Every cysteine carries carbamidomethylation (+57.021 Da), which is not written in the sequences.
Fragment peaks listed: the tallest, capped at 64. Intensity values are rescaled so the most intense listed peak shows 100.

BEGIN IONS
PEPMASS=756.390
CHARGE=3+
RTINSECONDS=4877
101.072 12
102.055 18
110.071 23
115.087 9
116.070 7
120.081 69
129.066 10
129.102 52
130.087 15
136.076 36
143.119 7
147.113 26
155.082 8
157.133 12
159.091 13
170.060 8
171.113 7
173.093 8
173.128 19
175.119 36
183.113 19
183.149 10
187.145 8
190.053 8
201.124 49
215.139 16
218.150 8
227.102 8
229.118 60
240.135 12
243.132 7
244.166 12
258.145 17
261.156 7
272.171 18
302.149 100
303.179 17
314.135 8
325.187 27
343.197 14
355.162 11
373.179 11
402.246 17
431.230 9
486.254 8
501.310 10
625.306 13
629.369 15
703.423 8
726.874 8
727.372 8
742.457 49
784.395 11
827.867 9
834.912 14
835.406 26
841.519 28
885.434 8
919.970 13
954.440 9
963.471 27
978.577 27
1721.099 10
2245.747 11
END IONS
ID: LDLSGLTDDETEHVLQVVQR (confidence 0.99)
Modified residues: none
Formula: C96H159N27O36
Explained intensity: 41%
Cleavages seen: 15 of 19
Residues the ladder does not order: L1-D2, D9-E12
Interpreted peaks: 101.072 = Imm-Q | 102.055 = Imm-E | 110.071 = Imm-H | 175.119 = y1 | 201.124 = a2 | 229.118 = b2 | 240.135 = int. LSG-H2O | 258.145 = int. LSG | 303.179 = y2 | 402.246 = y3 | 486.254 = b5 | 501.310 = y4 | 629.369 = y5 | 726.874 = y12^2 | 727.372 = y12^2 isotope | 742.457 = y6 | 784.395 = y13^2 | 834.912 = y14^2 | 841.519 = y7 | 919.970 = y16^2 | 963.471 = y17^2 | 978.577 = y8

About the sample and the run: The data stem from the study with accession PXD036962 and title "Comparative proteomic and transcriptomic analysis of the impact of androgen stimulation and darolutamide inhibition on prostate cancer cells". Species of origin: Homo sapiens. Sample details: strain: VCaP; material: prostate cancer cell line. Proteolysis was carried out with trypsin. Setup: Q Exactive Plus, HCD.